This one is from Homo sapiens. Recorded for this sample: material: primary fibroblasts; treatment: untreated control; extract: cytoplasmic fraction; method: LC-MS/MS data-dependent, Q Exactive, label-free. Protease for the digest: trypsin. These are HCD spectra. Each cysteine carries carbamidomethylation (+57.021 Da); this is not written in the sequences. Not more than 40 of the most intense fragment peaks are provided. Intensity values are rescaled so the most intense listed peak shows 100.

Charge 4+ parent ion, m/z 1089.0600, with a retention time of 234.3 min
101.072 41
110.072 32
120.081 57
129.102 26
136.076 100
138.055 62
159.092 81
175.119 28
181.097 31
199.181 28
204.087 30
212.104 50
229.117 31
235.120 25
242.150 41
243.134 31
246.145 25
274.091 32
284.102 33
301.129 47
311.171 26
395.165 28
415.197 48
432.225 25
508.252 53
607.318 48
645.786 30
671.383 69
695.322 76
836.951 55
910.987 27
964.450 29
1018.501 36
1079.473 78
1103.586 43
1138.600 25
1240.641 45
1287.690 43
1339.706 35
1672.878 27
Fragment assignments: Y immonium 136.076, y6 671.383, F immonium 120.081, y15(2+) 836.951, y16(3+) 607.318, y11 1240.641, y10 1103.586, Q immonium 101.072, b8 1018.501, y12 1339.706, H immonium 110.072, y1 175.119, a2 199.181, y15 1672.878, y20(2+) 1138.600
Top hit: LLQQMEQFIQYLDEPTVNTQIFPHVVHGFLDTNPAIR selected as M+1
Reliability: 85%
Other candidates: none in contention
Bonds covered: 9 of 36
From protein: N-terminal kinase-like protein (SCYL1, Q96KG9)
Protein positions: 369-405
Precursor neutral mass: 4352.211 Da (M+1 peak)